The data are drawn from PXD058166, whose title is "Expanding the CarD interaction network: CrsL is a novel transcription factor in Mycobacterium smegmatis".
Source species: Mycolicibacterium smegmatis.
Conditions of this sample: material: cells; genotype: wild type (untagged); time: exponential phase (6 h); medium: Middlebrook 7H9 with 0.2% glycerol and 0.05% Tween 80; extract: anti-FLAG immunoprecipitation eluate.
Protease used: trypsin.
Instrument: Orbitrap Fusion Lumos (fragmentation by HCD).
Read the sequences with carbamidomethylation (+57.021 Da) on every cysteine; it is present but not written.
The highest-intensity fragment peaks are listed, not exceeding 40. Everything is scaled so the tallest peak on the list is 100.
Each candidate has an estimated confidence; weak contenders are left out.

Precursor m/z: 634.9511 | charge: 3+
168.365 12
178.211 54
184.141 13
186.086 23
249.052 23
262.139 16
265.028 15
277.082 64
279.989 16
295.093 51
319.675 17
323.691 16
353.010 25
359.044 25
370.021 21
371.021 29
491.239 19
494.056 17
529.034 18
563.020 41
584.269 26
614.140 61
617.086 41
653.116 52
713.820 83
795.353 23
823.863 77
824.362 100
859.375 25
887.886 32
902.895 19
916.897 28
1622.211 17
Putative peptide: AGGAGYCVADESTDAFRR (confidence 90%)
Modifications: only the fixed ones
Theoretical neutral mass: 1901.8326 Da
Precursor error: -0.6 ppm
Intensity explained: 37%
Backbone bonds with an ion: 7 of 17
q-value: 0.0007
Source protein: Serine-threonine protein kinase (MSMEG_2410, A0QV12)
Position in protein: 130-147
Taxon: Mycolicibacterium smegmatis
Residues whose order the peaks leave open: A1-G2, C7-V8, A9-D10, E11-R18
Annotated peaks:
168.365 12 unknown
178.211 54 unknown
184.141 13 unknown
186.086 23 b3
249.052 23 unknown
262.139 16 unknown
265.028 15 unknown
277.082 64 unknown
279.989 16 unknown
295.093 51 unknown
319.675 17 unknown
323.691 16 unknown
353.010 25 unknown
359.044 25 unknown
370.021 21 unknown
371.021 29 unknown
491.239 19 y8 2+
494.056 17 unknown
529.034 18 unknown
563.020 41 unknown
584.269 26 y10 2+
614.140 61 unknown
617.086 41 unknown
653.116 52 unknown
713.820 83 y12 2+
795.353 23 y13 2+
823.863 77 y14 2+
824.362 100 y14 2+ 13C
859.375 25 y15 2+
887.886 32 y16 2+
902.895 19 unknown
916.897 28 unknown
1622.211 17 unknown